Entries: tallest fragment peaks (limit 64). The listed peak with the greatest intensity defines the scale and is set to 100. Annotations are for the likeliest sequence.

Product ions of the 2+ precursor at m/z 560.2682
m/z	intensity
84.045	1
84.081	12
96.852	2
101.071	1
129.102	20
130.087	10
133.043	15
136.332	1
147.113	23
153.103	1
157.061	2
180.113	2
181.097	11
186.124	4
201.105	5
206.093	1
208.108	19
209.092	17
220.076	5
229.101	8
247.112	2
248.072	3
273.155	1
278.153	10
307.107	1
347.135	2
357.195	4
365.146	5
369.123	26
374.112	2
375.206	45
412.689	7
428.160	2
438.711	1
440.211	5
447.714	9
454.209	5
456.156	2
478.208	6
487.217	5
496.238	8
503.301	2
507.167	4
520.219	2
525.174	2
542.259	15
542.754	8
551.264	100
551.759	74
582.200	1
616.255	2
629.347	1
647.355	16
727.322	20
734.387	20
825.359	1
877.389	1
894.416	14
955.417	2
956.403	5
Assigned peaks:
* 147.11 = y1
* 278.15 = y2
* 375.21 = y3
* 503.30 = y4
* 647.36 = y6
* 734.39 = y7
* 894.42 = y8
* 447.71 = y8^2
* 496.24 = y9^2
* 487.22 = b9^2
* 129.10 = y1-18
* 130.09 = y1-17
* 357.20 = y3-18
* 629.35 = y6-18
* 877.39 = y8-17
* 438.71 = y8-18^2
* 208.11 = b2-18
* 209.09 = b2-17
* 369.12 = b3-17
* 456.16 = b4-17
* 727.32 = b7-18
* 825.36 = b8-17
* 412.69 = b8-18^2
* 955.42 = b9-18
* 956.40 = b9-17
* 478.21 = b9-18^2
* 101.07 = a1
* 551.26 = prec-18^2
* 551.76 = prec-17^2
* 186.12 = int GK
* 201.11 = int PM-28
* 220.08 = int C(+57.02)S-28
* 229.10 = int PM
* 248.07 = int C(+57.02)S
* 273.16 = int SGK
* 84.05 = immonium Q-17
* 84.08 = immonium K-17
* 133.04 = immonium C(cam)
Possible sequences:
* QPC(+57.02)SSGKPMK | 99%
Elemental formula: C45H78N14O15S2; Theoretical neutral mass: 1118.5213 Da; Matched intensity: 87%; Backbone bonds with an ion: 8 of 9; Source protein: L-ornithine N(5)-monooxygenase (pvdA, Q51548); Observed mass: 1118.522 Da

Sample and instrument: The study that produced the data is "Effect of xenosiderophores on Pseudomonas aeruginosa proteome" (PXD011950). Source organism: Pseudomonas aeruginosa PAO1. Conditions of this sample: strain: PAO1; material: cell lysate; medium: iron-starvation medium. Digestion of the proteins employed trypsin. MS used: Q Exactive.